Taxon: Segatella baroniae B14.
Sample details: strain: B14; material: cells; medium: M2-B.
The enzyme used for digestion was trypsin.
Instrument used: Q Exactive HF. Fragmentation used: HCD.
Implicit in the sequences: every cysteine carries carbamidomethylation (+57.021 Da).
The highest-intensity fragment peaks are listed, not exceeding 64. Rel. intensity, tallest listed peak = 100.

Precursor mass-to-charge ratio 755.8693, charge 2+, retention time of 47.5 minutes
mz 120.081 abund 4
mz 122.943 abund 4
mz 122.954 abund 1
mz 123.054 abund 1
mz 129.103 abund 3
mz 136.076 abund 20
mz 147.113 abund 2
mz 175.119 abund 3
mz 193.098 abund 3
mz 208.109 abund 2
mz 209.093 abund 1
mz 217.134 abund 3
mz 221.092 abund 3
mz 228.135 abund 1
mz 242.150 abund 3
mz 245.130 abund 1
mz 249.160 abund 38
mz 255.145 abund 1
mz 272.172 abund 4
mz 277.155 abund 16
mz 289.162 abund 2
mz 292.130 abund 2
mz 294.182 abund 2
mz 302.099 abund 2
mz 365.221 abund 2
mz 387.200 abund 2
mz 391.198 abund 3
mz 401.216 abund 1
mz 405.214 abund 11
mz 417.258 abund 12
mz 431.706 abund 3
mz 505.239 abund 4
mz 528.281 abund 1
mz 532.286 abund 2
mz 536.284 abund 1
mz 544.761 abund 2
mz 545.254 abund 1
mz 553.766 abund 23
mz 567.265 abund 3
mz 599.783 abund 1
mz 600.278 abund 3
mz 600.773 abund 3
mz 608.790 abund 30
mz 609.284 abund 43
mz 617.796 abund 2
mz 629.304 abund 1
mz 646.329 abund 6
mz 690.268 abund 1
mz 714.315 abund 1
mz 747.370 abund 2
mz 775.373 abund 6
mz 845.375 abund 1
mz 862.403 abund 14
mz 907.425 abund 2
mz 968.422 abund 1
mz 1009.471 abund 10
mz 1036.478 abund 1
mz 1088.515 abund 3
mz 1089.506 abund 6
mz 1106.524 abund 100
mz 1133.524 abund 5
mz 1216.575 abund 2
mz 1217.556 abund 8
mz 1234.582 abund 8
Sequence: YIQPFSENDKNR - 0.99
PTMs: none
Error: +1.9 ppm
Share of listed intensity explained: 86%
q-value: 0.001
Protein's organism: Segatella baroniae
Termini: one end was not made by the enzyme
What each peak is:
immonium F	120.081
immonium Y	136.076
y1	175.119
internal-PF-CO	217.134
internal-IQ	242.150
internal-PF	245.130
a2	249.160
b2	277.155
y2	289.162
b3-H2O	387.200
b3	405.214
y3	417.258
y7^2+	431.706
y8^2+	505.239
y4	532.286
y9-H2O^2+	544.761
y9-NH3^2+	545.254
y9^2+	553.766
y10-H2O^2+	608.790
y10-NH3^2+	609.284
y10^2+	617.796
y5-NH3	629.304
y5	646.329
y6	775.373
y7-NH3	845.375
y7	862.403
y8	1009.471
y9-H2O	1088.515
y9-NH3	1089.506
y9	1106.524
y10-H2O	1216.575
y10-NH3	1217.556
y10	1234.582